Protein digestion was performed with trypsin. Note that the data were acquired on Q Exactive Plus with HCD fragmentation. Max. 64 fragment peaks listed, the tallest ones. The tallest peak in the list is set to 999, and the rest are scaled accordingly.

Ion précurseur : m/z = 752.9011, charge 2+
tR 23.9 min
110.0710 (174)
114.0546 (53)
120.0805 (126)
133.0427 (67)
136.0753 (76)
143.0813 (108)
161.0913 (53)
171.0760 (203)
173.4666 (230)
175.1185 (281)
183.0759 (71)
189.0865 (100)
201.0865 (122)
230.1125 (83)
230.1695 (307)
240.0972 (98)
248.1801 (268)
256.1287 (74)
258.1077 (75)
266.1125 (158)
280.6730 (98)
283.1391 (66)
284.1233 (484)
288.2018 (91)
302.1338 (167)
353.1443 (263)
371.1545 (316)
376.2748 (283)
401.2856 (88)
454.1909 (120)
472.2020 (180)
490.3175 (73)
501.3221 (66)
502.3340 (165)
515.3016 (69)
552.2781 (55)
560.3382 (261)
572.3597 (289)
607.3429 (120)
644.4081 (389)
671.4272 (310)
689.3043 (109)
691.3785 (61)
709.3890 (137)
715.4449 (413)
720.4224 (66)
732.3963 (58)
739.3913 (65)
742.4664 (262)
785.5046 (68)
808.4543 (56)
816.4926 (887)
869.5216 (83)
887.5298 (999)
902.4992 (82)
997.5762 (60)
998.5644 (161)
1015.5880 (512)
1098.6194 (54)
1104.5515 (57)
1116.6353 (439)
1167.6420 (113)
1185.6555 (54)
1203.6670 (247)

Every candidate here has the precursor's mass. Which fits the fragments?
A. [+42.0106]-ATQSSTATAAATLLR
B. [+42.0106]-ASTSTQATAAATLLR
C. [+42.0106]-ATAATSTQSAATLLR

B, that is, [+42.0106]-ASTSTQATAAATLLR.

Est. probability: 99%
Fragment annotation: 114.0546: b1 | 143.0813: AA internal | 161.0913: ST-CO internal | 171.0760: ST-H2O internal | 175.1185: y1 | 183.0759: b2-H2O | 189.0865: ST internal | 201.0865: b2 | 230.1125: TQ internal | 284.1233: b3-H2O | 288.2018: y2 | 302.1338: b3 | 371.1545: b4-H2O | 401.2856: y3 | 472.2020: b5-H2O | 502.3340: y4 | 644.4081: y6 | 689.3043: b7 | 715.4449: y7 | 816.4926: y8 | 869.5216: y9-H2O | 887.5298: y9 | 997.5762: y10-H2O | 998.5644: y10-NH3 | 1015.5880: y10 | 1098.6194: y11-H2O | 1116.6353: y11 | 1185.6555: y12-H2O | 1203.6670: y12